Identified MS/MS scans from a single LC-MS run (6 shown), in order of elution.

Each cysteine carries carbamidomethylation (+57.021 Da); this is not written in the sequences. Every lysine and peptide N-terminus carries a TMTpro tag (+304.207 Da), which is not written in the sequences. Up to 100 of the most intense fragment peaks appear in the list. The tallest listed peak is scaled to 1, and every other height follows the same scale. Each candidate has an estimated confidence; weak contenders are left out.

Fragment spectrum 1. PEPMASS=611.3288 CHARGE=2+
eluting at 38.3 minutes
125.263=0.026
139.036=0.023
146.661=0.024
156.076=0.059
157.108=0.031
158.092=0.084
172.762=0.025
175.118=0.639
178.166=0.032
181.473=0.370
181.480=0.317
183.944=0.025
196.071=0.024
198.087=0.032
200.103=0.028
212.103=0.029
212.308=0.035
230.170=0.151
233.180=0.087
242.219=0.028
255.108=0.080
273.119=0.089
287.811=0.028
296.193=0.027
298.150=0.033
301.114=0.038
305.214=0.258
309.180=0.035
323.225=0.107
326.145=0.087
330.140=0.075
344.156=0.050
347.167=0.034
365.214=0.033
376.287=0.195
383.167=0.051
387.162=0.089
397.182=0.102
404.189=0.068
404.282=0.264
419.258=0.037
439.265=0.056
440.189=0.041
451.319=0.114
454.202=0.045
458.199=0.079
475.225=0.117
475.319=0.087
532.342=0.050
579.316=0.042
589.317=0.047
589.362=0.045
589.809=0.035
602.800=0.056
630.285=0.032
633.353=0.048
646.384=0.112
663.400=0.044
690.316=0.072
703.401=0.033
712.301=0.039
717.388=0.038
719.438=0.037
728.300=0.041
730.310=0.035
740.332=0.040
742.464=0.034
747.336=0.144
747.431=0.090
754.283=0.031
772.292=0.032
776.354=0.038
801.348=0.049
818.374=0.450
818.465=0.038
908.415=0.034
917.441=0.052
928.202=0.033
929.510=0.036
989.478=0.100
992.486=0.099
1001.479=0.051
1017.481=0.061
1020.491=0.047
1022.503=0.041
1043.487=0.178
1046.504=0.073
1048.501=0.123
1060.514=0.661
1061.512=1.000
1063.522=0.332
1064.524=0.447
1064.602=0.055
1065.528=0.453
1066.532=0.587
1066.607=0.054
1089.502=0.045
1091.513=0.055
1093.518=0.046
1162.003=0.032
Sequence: VAGGGTAGGDR (confident, 99%)
Modified residues: only the fixed ones
Precursor error: -0.3 ppm
Cleavages seen: 9 of 10
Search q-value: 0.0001
Measured neutral mass: 1220.643 Da
Stretches of unproven order: G9-D10
Labelled peaks: 157.108 is y1-H2O | 158.092 is y1-NH3 | 175.118 is y1 | 273.119 is y2-NH3 | 301.114 is AGGD internal | 305.214 is tag ion | 330.140 is y3-NH3 | 347.167 is y3 | 376.287 is a1 | 387.162 is y4-NH3 | 404.189 is y4 | 404.282 is b1 | 458.199 is y5-NH3 | 475.225 is y5 | 475.319 is b2 | 532.342 is b3 | 589.362 is b4 | 646.384 is b5 | 690.316 is y8 | 719.438 is a6 | 730.310 is y9-NH3 | 747.336 is y9 | 747.431 is b6 | 801.348 is y10-NH3 | 818.374 is y10 | 818.465 is b7

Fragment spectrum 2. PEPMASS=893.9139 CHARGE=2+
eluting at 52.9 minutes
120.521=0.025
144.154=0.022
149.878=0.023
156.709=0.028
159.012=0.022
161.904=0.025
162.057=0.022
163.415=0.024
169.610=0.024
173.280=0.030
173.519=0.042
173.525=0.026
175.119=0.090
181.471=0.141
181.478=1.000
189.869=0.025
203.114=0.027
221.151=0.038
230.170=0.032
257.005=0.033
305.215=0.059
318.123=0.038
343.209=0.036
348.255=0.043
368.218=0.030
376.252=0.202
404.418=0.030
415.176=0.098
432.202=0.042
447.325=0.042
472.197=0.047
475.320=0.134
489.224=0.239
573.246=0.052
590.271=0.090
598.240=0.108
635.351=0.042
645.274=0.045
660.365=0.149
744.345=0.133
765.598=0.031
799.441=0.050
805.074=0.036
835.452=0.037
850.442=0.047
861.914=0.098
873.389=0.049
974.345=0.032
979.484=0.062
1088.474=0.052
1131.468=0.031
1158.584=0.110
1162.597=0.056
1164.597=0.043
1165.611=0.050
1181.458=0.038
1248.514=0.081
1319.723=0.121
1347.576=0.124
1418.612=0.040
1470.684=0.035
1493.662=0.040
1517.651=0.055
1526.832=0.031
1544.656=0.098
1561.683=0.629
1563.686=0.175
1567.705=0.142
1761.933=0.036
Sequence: AVCSQEAM[Oxidation]TGPCR (confident, 99%)
Modified residues: oxidation on M8
Precursor error: -0.0 ppm
Cleavages seen: 9 of 12
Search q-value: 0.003
Measured neutral mass: 1785.813 Da
Stretches of unproven order: S4-Q5, A7-M8, P11-C12
Labelled peaks: 175.119 is y1 | 305.215 is tag ion | 318.123 is y2-NH3 | 348.255 is a1 | 376.252 is b1 | 415.176 is y3-NH3 | 432.202 is y3 | 447.325 is a2 | 472.197 is y4-NH3 | 475.320 is b2 | 489.224 is y4 | 573.246 is y5-NH3 | 590.271 is y5 | 635.351 is b3 | 744.345 is y7-CH4SO | 850.442 is b5 | 861.914 is prec-CH4SO(2+) | 873.389 is y8-CH4SO | 979.484 is b6 | 1088.474 is y10-CH4SO | 1248.514 is y11-CH4SO | 1347.576 is y12-CH4SO

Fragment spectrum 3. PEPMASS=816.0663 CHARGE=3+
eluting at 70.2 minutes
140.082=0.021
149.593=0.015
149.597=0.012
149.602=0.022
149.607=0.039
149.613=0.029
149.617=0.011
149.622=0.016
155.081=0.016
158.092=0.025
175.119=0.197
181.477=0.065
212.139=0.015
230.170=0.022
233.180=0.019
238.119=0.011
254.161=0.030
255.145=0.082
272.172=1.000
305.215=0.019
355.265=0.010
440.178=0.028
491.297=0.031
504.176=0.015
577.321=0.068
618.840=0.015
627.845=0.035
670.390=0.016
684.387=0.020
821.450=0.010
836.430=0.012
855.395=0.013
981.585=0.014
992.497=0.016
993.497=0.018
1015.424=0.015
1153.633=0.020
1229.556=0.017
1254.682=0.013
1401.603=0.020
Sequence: KEDGDTICSGPGM[Oxidation]SDPR (fairly confident, 90%)
Modified residues: oxidation on M13
Precursor error: +0.4 ppm
Cleavages seen: 7 of 16
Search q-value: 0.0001
Measured neutral mass: 2445.177 Da
Stretches of unproven order: K1-D3, G4-D5, C8-G10, P11-D15
Labelled peaks: 155.081 is GP internal | 158.092 is y1-NH3 | 175.119 is y1 | 254.161 is y2-H2O | 255.145 is y2-NH3 | 272.172 is y2 | 305.215 is tag ion | 491.297 is b3(2+) | 504.176 is PGM[Oxidation]SD internal | 577.321 is b5(2+) | 618.840 is b6-H2O(2+) | 627.845 is b6(2+) | 684.387 is b7(2+) | 836.430 is b10(2+) | 855.395 is y9-CH4SO | 981.585 is b3 | 1015.424 is y10-CH4SO | 1153.633 is b5 | 1229.556 is y12-CH4SO | 1254.682 is b6 | 1401.603 is y14-CH4SO

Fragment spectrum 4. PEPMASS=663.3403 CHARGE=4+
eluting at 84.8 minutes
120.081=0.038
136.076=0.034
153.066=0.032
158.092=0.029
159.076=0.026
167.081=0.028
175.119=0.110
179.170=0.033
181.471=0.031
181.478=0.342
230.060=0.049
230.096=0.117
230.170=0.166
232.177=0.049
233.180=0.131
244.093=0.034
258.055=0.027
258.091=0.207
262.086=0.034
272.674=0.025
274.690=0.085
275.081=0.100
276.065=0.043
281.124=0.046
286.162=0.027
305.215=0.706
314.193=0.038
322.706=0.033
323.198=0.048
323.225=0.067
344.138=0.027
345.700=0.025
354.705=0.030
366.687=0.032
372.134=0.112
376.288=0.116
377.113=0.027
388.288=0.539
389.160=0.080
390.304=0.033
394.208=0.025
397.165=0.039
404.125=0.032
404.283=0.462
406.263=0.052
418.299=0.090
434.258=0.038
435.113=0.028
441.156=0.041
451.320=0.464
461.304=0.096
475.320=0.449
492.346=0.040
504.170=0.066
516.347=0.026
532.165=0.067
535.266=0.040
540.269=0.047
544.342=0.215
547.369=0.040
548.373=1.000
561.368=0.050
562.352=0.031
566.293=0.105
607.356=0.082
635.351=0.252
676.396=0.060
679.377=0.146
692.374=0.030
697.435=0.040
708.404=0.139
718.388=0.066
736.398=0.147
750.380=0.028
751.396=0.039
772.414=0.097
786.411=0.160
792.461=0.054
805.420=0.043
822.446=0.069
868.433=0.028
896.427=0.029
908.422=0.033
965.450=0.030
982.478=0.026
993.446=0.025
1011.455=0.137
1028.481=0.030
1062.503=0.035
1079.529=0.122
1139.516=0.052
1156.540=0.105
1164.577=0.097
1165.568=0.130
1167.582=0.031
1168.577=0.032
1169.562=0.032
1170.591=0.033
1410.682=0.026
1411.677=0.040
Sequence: VACTCDQKPCNCPK (confident, 99%)
Modified residues: only the fixed ones
Precursor error: +0.1 ppm
Cleavages seen: 13 of 13
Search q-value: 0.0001
Measured neutral mass: 2649.332 Da
Stretches of unproven order: none
Labelled peaks: 230.096 is PC-CO internal | 244.093 is DQ internal | 258.091 is PC internal | 262.086 is CT internal | 274.690 is y2(2+) | 275.081 is CN internal | 276.065 is CD internal | 305.215 is tag ion | 354.705 is y3(2+) | 372.134 is PCN internal | 376.288 is a1 | 377.113 is TCD internal | 404.125 is CDQ internal | 404.283 is b1 | 435.113 is CNC internal | 451.320 is y1 | 475.320 is b2 | 532.165 is PCNC internal | 540.269 is y6(2+) | 548.373 is y2 | 561.368 is QK internal | 607.356 is a3 | 635.351 is b3 | 676.396 is DQK internal | 708.404 is y3 | 718.388 is b4-H2O | 736.398 is b4 | 786.411 is b8(2+) | 805.420 is y4-NH3 | 822.446 is y4 | 868.433 is a5 | 896.427 is b5 | 965.450 is y5-NH3 | 982.478 is y5 | 993.446 is b6-H2O | 1011.455 is b6 | 1062.503 is y6-NH3 | 1079.529 is y6 | 1139.516 is b7

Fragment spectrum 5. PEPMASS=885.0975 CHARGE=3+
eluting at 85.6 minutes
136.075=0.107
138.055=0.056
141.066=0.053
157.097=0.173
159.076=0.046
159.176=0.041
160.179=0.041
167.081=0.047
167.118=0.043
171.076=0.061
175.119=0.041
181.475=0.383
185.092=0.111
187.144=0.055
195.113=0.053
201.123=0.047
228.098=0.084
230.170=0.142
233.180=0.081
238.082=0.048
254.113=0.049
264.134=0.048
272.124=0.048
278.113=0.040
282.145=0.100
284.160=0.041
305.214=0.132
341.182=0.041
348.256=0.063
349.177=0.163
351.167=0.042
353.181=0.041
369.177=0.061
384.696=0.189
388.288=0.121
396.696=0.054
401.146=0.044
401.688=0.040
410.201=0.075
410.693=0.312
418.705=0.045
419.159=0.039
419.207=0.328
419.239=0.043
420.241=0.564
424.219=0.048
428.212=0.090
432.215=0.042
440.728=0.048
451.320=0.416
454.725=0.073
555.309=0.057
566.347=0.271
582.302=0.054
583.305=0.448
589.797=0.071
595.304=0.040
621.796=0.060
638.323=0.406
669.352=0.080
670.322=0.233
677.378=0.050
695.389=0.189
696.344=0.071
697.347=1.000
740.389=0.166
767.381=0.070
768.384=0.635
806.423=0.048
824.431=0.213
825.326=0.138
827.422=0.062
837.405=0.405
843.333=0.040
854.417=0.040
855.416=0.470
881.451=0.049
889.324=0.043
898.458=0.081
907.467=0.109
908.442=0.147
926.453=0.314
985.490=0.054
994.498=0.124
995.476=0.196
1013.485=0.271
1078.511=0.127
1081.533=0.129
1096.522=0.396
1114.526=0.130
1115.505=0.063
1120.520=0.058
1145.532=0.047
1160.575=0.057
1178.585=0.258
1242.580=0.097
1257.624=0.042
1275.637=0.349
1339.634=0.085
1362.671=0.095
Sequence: DYNASASTISPPSSM[Oxidation]EEDK (confident, 99%)
Modified residues: oxidation on M15
Precursor error: -0.6 ppm
Cleavages seen: 15 of 18
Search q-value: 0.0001
Measured neutral mass: 2652.271 Da
Stretches of unproven order: I9-S10, S13-M15
Labelled peaks: 136.075 is imm(Y) | 141.066 is AS-H2O internal | 157.097 is SP-CO internal | 159.076 is AS internal | 167.081 is SP-H2O internal | 167.118 is PP-CO internal | 185.092 is SP internal | 195.113 is PP internal | 201.123 is IS internal | 254.113 is PSS-H2O internal | 264.134 is SPP-H2O internal | 272.124 is PSS internal | 278.113 is YN internal | 282.145 is SPP internal | 305.214 is tag ion | 369.177 is SPPS internal | 419.159 is PSSM[Oxidation] internal | 420.241 is b1 | 451.320 is y1 | 555.309 is a2 | 566.347 is y2 | 583.305 is b2 | 589.797 is y8-CH4SO(2+) | 621.796 is y8(2+) | 638.323 is y9-CH4SO(2+) | 669.352 is a3 | 670.322 is y9(2+) | 677.378 is y3-H2O | 695.389 is y3 | 697.347 is b3 | 740.389 is a4 | 768.384 is b4 | 806.423 is y4-H2O | 824.431 is y4 | 827.422 is a5 | 837.405 is b5-H2O | 855.416 is b5 | 898.458 is a6 | 907.467 is y5-CH4SO | 908.442 is b6-H2O | 926.453 is b6 | 985.490 is a7 | 994.498 is y6-CH4SO | 995.476 is b7-H2O | 1013.485 is b7 | 1081.533 is y7-CH4SO | 1096.522 is b8-H2O | 1114.526 is b8 | 1145.532 is y7 | 1178.585 is y8-CH4SO | 1242.580 is y8 | 1275.637 is y9-CH4SO | 1339.634 is y9 | 1362.671 is y10-CH4SO

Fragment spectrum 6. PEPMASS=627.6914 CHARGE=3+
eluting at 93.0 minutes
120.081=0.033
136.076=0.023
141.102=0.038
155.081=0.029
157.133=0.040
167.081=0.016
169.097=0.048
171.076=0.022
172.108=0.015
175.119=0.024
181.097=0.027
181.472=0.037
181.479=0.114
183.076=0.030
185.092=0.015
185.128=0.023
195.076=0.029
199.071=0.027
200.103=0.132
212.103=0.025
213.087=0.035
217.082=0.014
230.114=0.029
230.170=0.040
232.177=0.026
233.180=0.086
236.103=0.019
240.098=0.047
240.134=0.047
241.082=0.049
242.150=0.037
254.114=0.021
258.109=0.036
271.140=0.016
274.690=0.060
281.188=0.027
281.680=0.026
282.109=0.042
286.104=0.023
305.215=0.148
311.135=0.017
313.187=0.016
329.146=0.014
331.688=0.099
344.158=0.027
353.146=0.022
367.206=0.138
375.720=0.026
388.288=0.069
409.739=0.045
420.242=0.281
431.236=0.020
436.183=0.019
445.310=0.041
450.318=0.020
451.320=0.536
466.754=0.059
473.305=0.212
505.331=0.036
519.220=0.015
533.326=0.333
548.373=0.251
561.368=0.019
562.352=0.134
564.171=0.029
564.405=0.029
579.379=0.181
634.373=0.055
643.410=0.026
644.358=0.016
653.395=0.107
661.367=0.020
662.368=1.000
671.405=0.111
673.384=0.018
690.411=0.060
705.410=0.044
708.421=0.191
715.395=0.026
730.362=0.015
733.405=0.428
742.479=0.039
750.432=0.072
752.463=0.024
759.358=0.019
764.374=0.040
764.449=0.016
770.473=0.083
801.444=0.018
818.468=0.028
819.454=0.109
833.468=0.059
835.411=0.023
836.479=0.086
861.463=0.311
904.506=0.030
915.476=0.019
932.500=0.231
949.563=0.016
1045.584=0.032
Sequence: DIEAQALQEQK (confident, 99%)
Modified residues: only the fixed ones
Precursor error: +1.2 ppm
Cleavages seen: 10 of 10
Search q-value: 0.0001
Measured neutral mass: 1880.052 Da
Stretches of unproven order: none
Labelled peaks: 157.133 is AL-CO internal | 172.108 is AQ-CO internal | 185.128 is AL internal | 200.103 is AQ internal | 230.114 is QE-CO internal | 240.098 is QE-H2O internal | 242.150 is LQ internal | 258.109 is QE internal | 271.140 is AQA internal | 281.680 is y2-NH3(2+) | 305.215 is tag ion | 311.135 is EAQ-H2O internal | 313.187 is QAL internal | 329.146 is EAQ internal | 409.739 is y4-H2O(2+) | 420.242 is b1 | 451.320 is y1 | 505.331 is a2 | 533.326 is b2 | 561.368 is y2-H2O | 562.352 is y2-NH3 | 579.379 is y2 | 634.373 is a3 | 644.358 is b3-H2O | 662.368 is b3 | 690.411 is y3-H2O | 705.410 is a4 | 708.421 is y3 | 715.395 is b4-H2O | 733.405 is b4 | 818.468 is y4-H2O | 819.454 is y4-NH3 | 833.468 is a5 | 836.479 is y4 | 861.463 is b5 | 904.506 is a6 | 915.476 is b6-NH3 | 932.500 is b6 | 949.563 is y5 | 1045.584 is b7

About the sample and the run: Species in the dataset: Homo sapiens and Mus musculus. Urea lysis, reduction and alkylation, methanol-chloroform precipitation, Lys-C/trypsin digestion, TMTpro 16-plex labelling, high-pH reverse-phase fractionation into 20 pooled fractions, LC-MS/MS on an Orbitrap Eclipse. Recorded for this sample: run type: fraction series; material: hippocampus; tmt channels: wild type and Crbn knockout mice (4 each); fraction: 14. Proteins were cut into peptides with trypsin. The fragmentation method was HCD, and the measurements were made on Orbitrap Eclipse.